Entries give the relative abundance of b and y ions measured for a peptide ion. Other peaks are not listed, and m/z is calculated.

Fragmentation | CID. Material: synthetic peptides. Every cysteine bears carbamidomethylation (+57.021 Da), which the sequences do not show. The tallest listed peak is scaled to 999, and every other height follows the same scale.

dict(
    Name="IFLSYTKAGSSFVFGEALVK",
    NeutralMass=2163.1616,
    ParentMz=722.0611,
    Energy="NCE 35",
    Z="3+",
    peak_list=[(246.181, 20, "y2"), (261.160, 110, "b2"), (359.265, 20, "y3"), (374.244, 40, "b3"), (382.221, 30, "y7++"), (430.302, 30, "y4"), (431.755, 40, "y8++"), (461.276, 20, "b4"), (505.289, 20, "y9++"), (559.345, 50, "y5"), (578.306, 30, "b11++"), (616.366, 350, "y6"), (620.832, 10, "y12++"), (624.339, 40, "b5"), (651.840, 140, "b12++"), (656.351, 30, "y13++"), (701.374, 310, "b13++"), (763.435, 569, "y7"), (770.922, 130, "y15++"), (774.909, 60, "b14++"), (803.419, 40, "b15++"), (852.454, 120, "y16++"), (853.482, 80, "b7"), (862.503, 210, "y8"), (867.940, 80, "b16++"), (895.970, 390, "y17++"), (903.459, 70, "b17++"), (924.519, 20, "b8"), (952.512, 999, "y18++"), (960.001, 50, "b18++"), (981.540, 20, "b9"), (1009.572, 180, "y9"), (1026.046, 40, "y19++"), (1068.572, 20, "b10"), (1096.604, 10, "y10"), (1155.604, 20, "b11"), (1302.673, 40, "b12"), (1401.741, 20, "b13")]
)

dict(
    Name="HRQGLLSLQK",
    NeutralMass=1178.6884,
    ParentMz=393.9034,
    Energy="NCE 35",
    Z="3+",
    peak_list=[(147.113, 329, "y1"), (147.587, 24, "b2++"), (194.631, 24, "y3++"), (211.617, 37, "b3++"), (238.147, 24, "y4++"), (240.127, 231, "b4++"), (275.171, 61, "y2"), (294.167, 146, "b2"), (296.669, 548, "b5++"), (351.231, 37, "y6++"), (353.211, 816, "b6++"), (379.742, 49, "y7++"), (388.255, 743, "y3"), (396.727, 61, "b7++"), (422.226, 37, "b3"), (443.771, 414, "y8++"), (453.269, 670, "b8++"), (475.287, 536, "y4"), (479.247, 110, "b4"), (517.299, 999, "b9++"), (521.822, 256, "y9++"), (588.372, 414, "y5"), (592.331, 256, "b5"), (701.456, 24, "y6"), (705.415, 110, "b6"), (758.477, 24, "y7"), (792.448, 37, "b7"), (905.532, 85, "b8")]
)

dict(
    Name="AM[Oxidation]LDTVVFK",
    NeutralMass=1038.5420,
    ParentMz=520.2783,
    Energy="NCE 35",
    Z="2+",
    peak_list=[(219.080, 220, "b2"), (294.181, 140, "y2"), (332.164, 100, "b3"), (354.700, 20, "y6++"), (393.250, 80, "y3"), (447.191, 60, "b4"), (484.760, 150, "y8++"), (492.318, 130, "y4"), (548.238, 20, "b5"), (593.366, 70, "y5"), (647.307, 40, "b6"), (708.393, 340, "y6"), (746.375, 90, "b7"), (821.477, 999, "y7"), (893.444, 160, "b8")]
)

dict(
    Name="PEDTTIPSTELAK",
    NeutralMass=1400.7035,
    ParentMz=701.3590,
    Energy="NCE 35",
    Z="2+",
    peak_list=[(227.103, 30, "b2"), (342.130, 120, "b3"), (443.177, 70, "b4"), (460.277, 10, "y4"), (530.798, 10, "y10++"), (544.225, 70, "b5"), (588.311, 50, "y11++"), (648.356, 20, "y6"), (657.309, 240, "b6"), (745.409, 999, "y7"), (858.493, 180, "y8"), (959.541, 110, "y9"), (1060.589, 60, "y10"), (1175.615, 140, "y11"), (1255.605, 10, "b12"), (1304.658, 20, "y12")]
)

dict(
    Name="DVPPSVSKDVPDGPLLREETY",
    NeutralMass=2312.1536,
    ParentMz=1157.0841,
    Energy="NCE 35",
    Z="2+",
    peak_list=[(596.796, 40, "y10++"), (697.315, 10, "y5"), (810.399, 70, "y6"), (859.933, 10, "y15++"), (909.468, 40, "y16++"), (925.463, 50, "b9"), (952.984, 20, "y17++"), (1001.510, 20, "y18++"), (1016.023, 20, "b19++"), (1024.531, 80, "b10"), (1050.036, 999, "y19++"), (1066.547, 20, "b20++"), (1077.557, 509, "y9"), (1099.571, 440, "y20++"), (1121.584, 40, "b11"), (1236.611, 170, "b12"), (1289.637, 170, "y11"), (1388.706, 130, "y12"), (1503.733, 40, "y13"), (1631.828, 10, "y14"), (1718.859, 40, "y15")]
)